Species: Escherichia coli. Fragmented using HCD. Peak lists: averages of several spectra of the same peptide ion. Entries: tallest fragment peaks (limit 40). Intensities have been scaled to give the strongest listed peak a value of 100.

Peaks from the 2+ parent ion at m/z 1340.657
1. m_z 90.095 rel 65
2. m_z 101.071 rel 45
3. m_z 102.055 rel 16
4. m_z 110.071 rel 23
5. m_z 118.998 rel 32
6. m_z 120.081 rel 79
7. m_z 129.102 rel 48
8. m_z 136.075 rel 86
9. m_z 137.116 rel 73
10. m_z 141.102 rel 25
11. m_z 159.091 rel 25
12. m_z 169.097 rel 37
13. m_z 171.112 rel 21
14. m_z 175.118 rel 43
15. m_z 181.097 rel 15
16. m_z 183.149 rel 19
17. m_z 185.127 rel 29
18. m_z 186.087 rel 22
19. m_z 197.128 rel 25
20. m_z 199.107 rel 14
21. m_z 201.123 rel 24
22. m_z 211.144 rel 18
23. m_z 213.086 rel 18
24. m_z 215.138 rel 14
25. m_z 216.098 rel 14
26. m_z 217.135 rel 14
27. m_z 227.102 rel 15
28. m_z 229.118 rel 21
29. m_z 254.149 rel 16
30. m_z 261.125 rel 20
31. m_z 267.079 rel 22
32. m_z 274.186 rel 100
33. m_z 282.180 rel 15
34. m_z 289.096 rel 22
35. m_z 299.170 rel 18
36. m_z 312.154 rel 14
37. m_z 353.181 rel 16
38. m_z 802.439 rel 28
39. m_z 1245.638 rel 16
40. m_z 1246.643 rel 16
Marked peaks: y1 = 175.12; y2 = 274.19; y7 = 802.44; y11 = 1245.64; b2 = 267.08; internal CGQ = 289.10; internal GQL = 299.17; immonium Q = 101.07; immonium E = 102.06; immonium Y = 136.08; y11+i = 1246.64
Top hit: YCGQLQMIQEQISNLEAQITDVR
Conf.: toss-up